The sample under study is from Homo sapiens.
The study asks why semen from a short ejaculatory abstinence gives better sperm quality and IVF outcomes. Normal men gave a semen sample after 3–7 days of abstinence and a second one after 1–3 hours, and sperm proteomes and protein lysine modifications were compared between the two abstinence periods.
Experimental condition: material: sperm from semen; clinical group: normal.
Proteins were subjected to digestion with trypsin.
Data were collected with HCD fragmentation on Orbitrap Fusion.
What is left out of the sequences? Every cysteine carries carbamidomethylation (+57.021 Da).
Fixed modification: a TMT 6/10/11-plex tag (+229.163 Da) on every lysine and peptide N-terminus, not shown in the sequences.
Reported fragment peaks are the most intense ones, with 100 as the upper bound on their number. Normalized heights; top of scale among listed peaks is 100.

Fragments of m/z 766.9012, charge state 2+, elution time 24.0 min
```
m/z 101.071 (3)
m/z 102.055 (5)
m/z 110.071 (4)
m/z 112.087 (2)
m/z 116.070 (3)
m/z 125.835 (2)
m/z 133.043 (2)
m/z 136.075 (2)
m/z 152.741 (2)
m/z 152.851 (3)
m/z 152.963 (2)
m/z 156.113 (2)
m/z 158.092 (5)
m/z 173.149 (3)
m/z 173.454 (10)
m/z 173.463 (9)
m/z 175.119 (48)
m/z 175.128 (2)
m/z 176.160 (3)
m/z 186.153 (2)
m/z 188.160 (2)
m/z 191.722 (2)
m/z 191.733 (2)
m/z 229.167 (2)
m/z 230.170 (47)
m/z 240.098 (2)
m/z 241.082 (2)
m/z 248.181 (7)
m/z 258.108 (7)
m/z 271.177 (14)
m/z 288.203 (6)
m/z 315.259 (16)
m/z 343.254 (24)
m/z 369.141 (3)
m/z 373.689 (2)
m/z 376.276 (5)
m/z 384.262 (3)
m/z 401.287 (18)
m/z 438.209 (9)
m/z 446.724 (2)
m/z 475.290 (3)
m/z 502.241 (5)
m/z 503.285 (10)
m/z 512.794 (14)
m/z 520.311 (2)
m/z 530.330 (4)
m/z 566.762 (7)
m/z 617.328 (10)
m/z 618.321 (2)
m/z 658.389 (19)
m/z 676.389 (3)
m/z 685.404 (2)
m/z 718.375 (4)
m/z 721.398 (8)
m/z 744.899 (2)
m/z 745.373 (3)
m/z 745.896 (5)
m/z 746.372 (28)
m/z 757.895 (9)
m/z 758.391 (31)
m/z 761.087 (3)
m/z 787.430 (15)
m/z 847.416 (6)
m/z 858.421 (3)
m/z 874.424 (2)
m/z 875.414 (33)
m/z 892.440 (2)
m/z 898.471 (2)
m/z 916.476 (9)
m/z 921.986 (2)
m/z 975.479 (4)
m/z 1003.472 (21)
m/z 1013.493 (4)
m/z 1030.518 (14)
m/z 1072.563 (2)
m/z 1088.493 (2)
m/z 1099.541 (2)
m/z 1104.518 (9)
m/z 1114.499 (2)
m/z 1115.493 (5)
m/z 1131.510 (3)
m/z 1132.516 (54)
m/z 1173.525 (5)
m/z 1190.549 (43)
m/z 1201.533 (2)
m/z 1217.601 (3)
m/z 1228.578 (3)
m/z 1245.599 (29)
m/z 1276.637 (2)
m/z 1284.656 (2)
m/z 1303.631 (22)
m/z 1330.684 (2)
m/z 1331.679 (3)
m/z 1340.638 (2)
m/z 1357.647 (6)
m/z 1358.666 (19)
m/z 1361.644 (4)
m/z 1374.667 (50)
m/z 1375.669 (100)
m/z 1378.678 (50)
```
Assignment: LCNEEQELLR
ID confidence: high
PTMs: only the fixed ones; Molecular formula: C61[13C]4H110N17[15N]O22S; Monoisotopic mass: 1531.7867 Da; Precursor mass error: +0.7 ppm; Backbone bonds with an ion: 9 of 9; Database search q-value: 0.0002; Protein match: Cell division cycle protein 16 homolog (CDC16, Q13042); Residues: 193-202; Protein's organism: Homo sapiens; Observed mass: 1531.788 Da; Residues the ladder does not order: none
Assigned peaks: imm Q at 101.071, imm E at 102.055, imm R-NH3 at 112.087, imm C(cam) at 133.043, y_1-NH3 at 158.092, y_1 at 175.119, whole tag at 230.170, internal EQ-H2O at 240.098, internal EQ at 258.108, y_2-NH3 at 271.177, y_2 at 288.203, a_1 at 315.259, b_1 at 343.254, y_3-NH3 at 384.262, y_3 at 401.287, a_2 at 475.290, b_2 at 503.285, y_4 at 530.330, b_3 at 617.328, y_5 at 658.389, a_4 at 718.375, b_4 at 746.372, precursor-H2O++ at 757.895, precursor-NH3++ at 758.391, y_6 at 787.430, a_5 at 847.416, b_5 at 875.414, y_7-H2O at 898.471, y_7 at 916.476, a_6 at 975.479, b_6 at 1003.472, y_8-NH3 at 1013.493, y_8 at 1030.518, a_7 at 1104.518, b_7-H2O at 1114.499, b_7-NH3 at 1115.493, b_7 at 1132.516, y_9-NH3 at 1173.525, y_9 at 1190.549, a_8 at 1217.601, b_8-NH3 at 1228.578, b_8 at 1245.599